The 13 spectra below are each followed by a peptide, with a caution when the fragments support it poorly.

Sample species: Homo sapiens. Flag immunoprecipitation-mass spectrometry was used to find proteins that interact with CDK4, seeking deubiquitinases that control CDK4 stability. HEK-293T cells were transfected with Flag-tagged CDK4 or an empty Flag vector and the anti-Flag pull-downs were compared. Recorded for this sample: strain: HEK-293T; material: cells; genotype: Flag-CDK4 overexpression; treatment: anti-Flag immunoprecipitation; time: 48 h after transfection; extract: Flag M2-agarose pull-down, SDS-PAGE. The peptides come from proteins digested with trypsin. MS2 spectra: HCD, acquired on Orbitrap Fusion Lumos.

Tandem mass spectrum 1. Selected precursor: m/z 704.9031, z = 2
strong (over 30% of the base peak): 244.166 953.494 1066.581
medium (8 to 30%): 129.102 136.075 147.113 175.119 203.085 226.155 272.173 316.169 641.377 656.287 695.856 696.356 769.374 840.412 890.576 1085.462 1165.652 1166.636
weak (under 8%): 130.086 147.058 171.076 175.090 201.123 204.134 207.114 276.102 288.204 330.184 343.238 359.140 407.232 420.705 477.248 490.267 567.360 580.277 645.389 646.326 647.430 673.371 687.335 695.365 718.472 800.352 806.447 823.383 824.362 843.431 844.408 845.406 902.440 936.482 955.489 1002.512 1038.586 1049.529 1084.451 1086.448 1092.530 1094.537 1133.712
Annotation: y1-H2O 129.102 | y1-NH3 130.086 | a1 147.058 | y1 147.113 | y2-H2O 226.155 | y2 244.166 | b2 276.102 | y3 343.238 | b3-H2O 359.140 | b8²⁺ 420.705 | b9²⁺ 477.248 | y11²⁺ 567.360 | b6 656.287 | b7 769.374 | b8 840.412 | y8 890.576 | b9 953.494 | a10 1038.586 | b10 1066.581 | y11 1133.712 | b11 1165.652
Best candidate: C[Propionamide]TTAAHLALLVPK (moderate, 70%)

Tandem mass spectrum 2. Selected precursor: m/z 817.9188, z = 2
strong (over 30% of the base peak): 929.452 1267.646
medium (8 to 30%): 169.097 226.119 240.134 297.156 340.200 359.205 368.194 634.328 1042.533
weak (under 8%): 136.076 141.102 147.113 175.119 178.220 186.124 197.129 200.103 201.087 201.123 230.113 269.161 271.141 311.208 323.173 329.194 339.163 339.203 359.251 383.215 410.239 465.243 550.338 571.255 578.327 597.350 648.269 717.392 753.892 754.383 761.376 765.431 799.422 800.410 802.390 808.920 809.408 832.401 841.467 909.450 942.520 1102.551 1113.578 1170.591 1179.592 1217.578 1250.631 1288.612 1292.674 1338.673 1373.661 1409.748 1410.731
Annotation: none made
Best candidate: no reliable match

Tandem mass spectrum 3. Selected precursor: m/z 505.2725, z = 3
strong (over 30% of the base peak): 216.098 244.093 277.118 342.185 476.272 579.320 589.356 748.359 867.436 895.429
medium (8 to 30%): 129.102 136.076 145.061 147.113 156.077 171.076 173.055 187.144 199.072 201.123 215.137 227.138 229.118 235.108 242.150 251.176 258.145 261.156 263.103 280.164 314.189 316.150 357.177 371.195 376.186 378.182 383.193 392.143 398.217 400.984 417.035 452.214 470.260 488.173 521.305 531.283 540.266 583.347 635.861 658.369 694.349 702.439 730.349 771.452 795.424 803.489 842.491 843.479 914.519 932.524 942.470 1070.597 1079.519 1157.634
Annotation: y1-H2O 129.102 | a1 145.061 | y1 147.113 | a2 216.098 | b2 244.093 | y2 261.156 | int LSD 316.150 | b3 357.177 | int LHF 398.217 | y4 521.305 | y10²⁺ 579.320 | y11²⁺ 635.861 | y5 658.369 | y6 771.452 | y7 842.491 | y9 1070.597 | y10 1157.634
Best candidate: D[Carbamidomethyl]ALSDLALHFLNK (low, 55%); else [Carbamidomethyl]-DALSDLALHFLNK (very low, 35%)

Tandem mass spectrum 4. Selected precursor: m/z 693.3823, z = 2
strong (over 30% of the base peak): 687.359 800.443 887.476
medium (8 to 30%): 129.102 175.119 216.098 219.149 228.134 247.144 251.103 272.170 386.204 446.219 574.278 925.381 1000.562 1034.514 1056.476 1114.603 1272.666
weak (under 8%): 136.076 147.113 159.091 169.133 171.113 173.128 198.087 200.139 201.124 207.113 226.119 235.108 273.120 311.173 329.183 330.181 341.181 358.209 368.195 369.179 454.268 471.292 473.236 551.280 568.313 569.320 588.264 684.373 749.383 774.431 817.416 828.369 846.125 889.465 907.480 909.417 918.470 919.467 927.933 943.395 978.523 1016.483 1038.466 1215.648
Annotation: b2 171.113 | int LS-CO 173.128 | y1 175.119 | int TN-H2O 198.087 | int NL-CO 200.139 | int LS 201.124 | int TN 216.098 | int NL 228.134 | y2 272.170 | int GTN 273.120 | int TNL-H2O 311.173 | int TNL 329.183 | a4 358.209 | b4-H2O 368.195 | b4-NH3 369.179 | b4 386.204 | y3 446.219 | b6-H2O 568.313 | y4 574.278 | precursor-H2O²⁺ 684.373 | y5 687.359 | y6 800.443 | y7 887.476 | y8 1000.562 | b10 1114.603 | y10 1215.648 | y11 1272.666
Best candidate: IGTNLSLIQC[Propionamide]PR (high, 90%)
Elemental formula: C59H104N18O18S
Calculated mass: 1384.7497 Da
Order not fixed by the main ion series: T3-N4

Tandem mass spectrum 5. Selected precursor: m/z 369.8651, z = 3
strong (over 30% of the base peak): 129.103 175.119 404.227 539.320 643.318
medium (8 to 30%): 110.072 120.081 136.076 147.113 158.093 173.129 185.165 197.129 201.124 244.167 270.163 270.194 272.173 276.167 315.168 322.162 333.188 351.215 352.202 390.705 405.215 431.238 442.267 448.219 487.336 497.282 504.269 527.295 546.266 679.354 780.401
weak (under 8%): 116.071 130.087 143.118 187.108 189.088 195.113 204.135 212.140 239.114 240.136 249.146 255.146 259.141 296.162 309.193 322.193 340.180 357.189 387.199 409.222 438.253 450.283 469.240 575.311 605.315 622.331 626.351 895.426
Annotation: imm F 120.081 | y1-NH3 158.093 | y1 175.119 | a2 185.165 | y5²⁺ 340.180 | y6²⁺ 390.705 | y7²⁺ 448.219 | y3 450.283 | y4 622.331 | y5 679.354 | y6 780.401 | y7 895.426
Best candidate: LVDTGD[Carbamidomethyl]KFR (moderate, 75%)

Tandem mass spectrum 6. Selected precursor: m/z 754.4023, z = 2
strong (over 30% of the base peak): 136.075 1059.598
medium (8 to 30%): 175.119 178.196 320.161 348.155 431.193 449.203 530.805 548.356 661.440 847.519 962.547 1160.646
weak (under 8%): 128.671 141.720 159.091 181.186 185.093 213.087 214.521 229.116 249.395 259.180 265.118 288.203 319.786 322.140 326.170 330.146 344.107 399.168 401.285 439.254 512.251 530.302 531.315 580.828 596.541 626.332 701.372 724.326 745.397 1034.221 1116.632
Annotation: imm Y 136.075 | imm W 159.091 | y1 175.119 | b2 185.093 | int PD 213.087 | int YT 265.118 | y2 288.203 | a3 320.161 | int GYT 322.140 | b3-H2O 330.146 | b3 348.155 | int PDW 399.168 | y3 401.285 | b4-H2O 431.193 | b4 449.203 | int PDWI 512.251 | y8²⁺ 530.302 | y8²⁺ M+1 530.805 | y4 548.356 | y9²⁺ 580.828 | y5 661.440 | precursor-H2O²⁺ 745.397 | y6 847.519 | y7 962.547 | y8 1059.598 | y9 1160.646
Best candidate: [Formyl]-VGYTPDWIFLLR (high, 85%)
Elemental formula: C74H106N16O18
Calculated mass: 1506.7871 Da
Order not fixed by the main ion series: V1-G2

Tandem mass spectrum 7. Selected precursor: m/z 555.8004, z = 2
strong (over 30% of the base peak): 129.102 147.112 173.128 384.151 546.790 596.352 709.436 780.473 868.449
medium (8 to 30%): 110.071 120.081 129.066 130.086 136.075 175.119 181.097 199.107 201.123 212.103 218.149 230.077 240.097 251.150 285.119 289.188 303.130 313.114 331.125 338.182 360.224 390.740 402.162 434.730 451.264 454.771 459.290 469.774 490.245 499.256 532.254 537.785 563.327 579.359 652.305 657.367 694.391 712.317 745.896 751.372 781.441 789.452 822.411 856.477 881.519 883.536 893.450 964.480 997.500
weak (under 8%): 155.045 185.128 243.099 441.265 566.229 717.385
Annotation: imm H 110.071 | y1-H2O 129.102 | y1-NH3 130.086 | y1 147.112 | b2-H2O 155.045 | int AL 185.128 | y2-NH3 201.123 | y2 218.149 | b3 230.077 | int LH 251.150 | y3 289.188 | a4 303.130 | b4-H2O 313.114 | b4 331.125 | y4 360.224 | b5-H2O 384.151 | y8²⁺ 390.740 | b5 402.162 | y9²⁺ 441.265 | y5 459.290 | y10²⁺ 469.774 | precursor-H2O²⁺ 546.790 | y6 596.352 | b7 652.305 | y7 709.436 | b8 751.372 | y8 780.473 | b9 822.411 | y9 881.519 | b10 893.450 | b11 964.480
Best candidate: [Formyl]-SGGTALHVAAAK (high, 90%)
Elemental formula: C47H79N15O16
Calculated mass: 1109.5829 Da
Order not fixed by the main ion series: S1-G2

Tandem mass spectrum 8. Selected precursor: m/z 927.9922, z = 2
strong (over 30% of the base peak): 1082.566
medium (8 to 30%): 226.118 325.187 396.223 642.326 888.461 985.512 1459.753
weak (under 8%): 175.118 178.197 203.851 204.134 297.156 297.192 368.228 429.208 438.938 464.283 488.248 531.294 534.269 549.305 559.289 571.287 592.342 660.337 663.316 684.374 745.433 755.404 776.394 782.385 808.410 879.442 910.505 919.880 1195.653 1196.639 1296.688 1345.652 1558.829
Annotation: int PQ 226.118 | b3 297.156 | int PQV 325.187 | a4 368.228 | b4 396.223 | int PQVY 488.248 | a5 531.294 | y4 534.269 | int PPPKE 549.305 | b5 559.289 | b6-H2O 642.326 | b6 660.337 | y5 663.316 | b7-H2O 755.404 | y7 888.461 | y8 985.512 | y9 1082.566 | y10 1195.653 | y11 1296.688 | y12 1459.753 | y13 1558.829
Best candidate: APQVYTIPPPKEQM[Carbamidomethyl]AK (low, 60%); else APQVYTIPPPKEQMAK[Carbamidomethyl] (very low, 10%)

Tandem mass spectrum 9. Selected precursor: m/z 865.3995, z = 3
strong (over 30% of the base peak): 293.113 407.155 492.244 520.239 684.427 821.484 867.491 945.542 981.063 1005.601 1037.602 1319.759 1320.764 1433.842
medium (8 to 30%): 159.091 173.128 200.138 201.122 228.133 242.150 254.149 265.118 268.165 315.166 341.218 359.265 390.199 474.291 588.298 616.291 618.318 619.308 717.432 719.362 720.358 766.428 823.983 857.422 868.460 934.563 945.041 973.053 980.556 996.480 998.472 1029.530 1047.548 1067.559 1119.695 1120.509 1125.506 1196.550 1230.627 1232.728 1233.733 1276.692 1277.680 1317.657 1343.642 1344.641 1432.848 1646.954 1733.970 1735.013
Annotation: imm W 159.091 | a2 173.128 | b2 201.122 | b3 315.166 | y3 390.199 | y5 619.308 | y6 720.358 | y8 996.480 | y9 1125.506 | y10 1196.550
Best candidate: SLNWSSFVDNTFAEEFTTQN[Deamidated]QK (low, 55%); else SLNWSSFVDNTFAEEFTTQNQ[Deamidated]K (very low, 30%)

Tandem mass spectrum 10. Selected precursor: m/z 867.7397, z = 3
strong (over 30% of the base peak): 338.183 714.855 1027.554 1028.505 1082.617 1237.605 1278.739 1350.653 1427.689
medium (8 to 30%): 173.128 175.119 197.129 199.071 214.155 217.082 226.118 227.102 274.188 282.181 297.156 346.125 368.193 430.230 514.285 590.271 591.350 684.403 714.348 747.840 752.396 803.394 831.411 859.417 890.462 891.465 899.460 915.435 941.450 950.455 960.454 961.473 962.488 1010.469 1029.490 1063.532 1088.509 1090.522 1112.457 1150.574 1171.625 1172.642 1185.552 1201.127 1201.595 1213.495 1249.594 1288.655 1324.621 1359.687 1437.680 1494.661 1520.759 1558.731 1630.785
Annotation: y1 175.119 | y2 338.183 | y4 590.271 | y11²⁺ 714.348 | y11²⁺ M+1 714.855 | y6 831.411 | y15²⁺ 915.435 | y7 960.454 | y8 1088.509 | y9 1201.595 | y11 1427.689 | y12 1558.731
Best candidate: GVLC[Carbamidomethyl]E[Methyl]AQEAAMPEIQEQIHDYR (very low, 30%); else GVLC[Carbamidomethyl]EAQE[Methyl]AAMPEIQEQIHDYR (very low, 5%)

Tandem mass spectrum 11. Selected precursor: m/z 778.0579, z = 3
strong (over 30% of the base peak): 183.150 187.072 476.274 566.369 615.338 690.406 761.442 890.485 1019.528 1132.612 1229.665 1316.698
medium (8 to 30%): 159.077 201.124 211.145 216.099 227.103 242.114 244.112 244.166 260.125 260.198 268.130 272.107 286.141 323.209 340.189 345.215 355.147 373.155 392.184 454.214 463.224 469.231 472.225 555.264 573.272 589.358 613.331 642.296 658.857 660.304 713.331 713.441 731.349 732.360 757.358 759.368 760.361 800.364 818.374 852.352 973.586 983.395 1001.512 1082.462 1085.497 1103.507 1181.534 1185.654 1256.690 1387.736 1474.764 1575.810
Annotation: a2 159.077 | int PL-CO 183.150 | b2 187.072 | int TV 201.124 | int PL 211.145 | int TSA-H2O 242.114 | int PC[Propionamide]-CO 244.112 | int TSA 260.125 | y2 260.198 | b3-H2O 268.130 | int PC[Propionamide] 272.107 | b3 286.141 | int PLE 340.189 | int PC[Propionamide]T-H2O 355.147 | int PC[Propionamide]T 373.155 | int PLEE 469.231 | int VPC[Propionamide]T 472.225 | y4 476.274 | int PC[Propionamide]TVT 573.272 | y5 589.358 | y11²⁺ 615.338 | y12²⁺ 658.857 | int PC[Propionamide]TVTS 660.304 | y6 690.406 | b7 757.358 | y7 761.442 | y8 890.485 | y9-H2O 1001.512 | y9 1019.528 | b11-H2O 1085.497 | b11 1103.507 | y10 1132.612 | y11 1229.665 | y12 1316.698 | y13 1387.736 | y14 1474.764 | y15 1575.810
Best candidate: GEVPC[Propionamide]TVTSASPLEEATLSELK (moderate, 70%)

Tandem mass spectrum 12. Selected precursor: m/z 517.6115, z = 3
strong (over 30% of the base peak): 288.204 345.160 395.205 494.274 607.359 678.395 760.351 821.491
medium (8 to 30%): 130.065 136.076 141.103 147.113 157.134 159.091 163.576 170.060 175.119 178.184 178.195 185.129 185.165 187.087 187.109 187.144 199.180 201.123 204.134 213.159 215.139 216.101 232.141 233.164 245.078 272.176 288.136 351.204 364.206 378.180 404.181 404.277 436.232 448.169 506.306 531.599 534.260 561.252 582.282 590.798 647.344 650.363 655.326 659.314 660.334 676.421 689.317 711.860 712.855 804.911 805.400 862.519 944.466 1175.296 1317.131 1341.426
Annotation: imm Y 136.076 | int AL-CO 157.134 | y1 175.119 | int AL 185.129 | int IV-CO 185.165 | int IV 213.159 | y2 232.141 | b2 288.136 | y3-NH3 378.180 | y3 395.205 | b3 448.169 | y4 494.274 | b4 561.252 | y5 607.359 | y6 678.395 | b5 689.317 | b6 760.351 | y8 862.519 | b8 944.466
Best candidate: C[Propionamide]LC[Carbamidomethyl]LQALAIVYGR (moderate, 75%)

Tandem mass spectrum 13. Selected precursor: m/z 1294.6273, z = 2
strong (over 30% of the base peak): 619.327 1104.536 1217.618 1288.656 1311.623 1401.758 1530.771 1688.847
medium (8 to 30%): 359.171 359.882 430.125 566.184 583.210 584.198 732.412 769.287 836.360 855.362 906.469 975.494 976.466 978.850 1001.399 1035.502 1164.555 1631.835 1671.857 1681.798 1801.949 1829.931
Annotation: y7 732.412 | y8 906.469 | y9 1035.502 | b9 1164.555 | y11 1311.623 | y14 1681.798
Best candidate: LQEFQNFEQIFEEC[Propionamide]ISQSAVK (low, 40%)